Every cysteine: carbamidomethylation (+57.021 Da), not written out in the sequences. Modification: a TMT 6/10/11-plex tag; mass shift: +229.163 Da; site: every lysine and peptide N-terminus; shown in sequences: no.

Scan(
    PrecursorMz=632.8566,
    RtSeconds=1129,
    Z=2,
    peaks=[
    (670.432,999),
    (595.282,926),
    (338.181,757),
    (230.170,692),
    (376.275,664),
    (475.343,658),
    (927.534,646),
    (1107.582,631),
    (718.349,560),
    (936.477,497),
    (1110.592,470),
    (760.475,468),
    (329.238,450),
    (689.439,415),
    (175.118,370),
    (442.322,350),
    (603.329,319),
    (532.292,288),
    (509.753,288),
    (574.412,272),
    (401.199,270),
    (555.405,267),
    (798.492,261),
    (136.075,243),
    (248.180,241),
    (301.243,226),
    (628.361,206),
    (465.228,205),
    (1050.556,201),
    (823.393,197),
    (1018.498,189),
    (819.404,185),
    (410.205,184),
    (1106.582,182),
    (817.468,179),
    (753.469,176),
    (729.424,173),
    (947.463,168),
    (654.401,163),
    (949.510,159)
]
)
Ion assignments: imm(Y) 136.075, y1 175.118, cleaved tag 230.170, a1 301.243, b1 329.238, y2 338.181, b2 442.322, b3 555.405, y4 595.282, b4 670.432, b5 798.492, y6 823.393, b6 927.534, y7 936.477
Top candidate: VIIDQEYR
Conf.: very strong, 99%
Precursor mass error: -3.1 ppm | Share of listed intensity explained: 47% | Bonds covered: 7 of 7 | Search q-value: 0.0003 | Source protein: Dihydrolipoamide dehydrogenase (CTHT_0048590, G0SB20)

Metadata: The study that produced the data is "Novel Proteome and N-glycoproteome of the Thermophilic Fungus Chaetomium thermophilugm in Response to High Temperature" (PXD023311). The sample was sourced from Thermochaetoides thermophila. Sample details: strain: CGMCC 3.17990; material: mycelium; medium: CCM medium; time: 3 days growth; temperature: 30, 50 and 55 °C mixed in one TMT set; fraction: 11. The protease used was trypsin. MS instrument: Q Exactive Plus | fragmentation: HCD.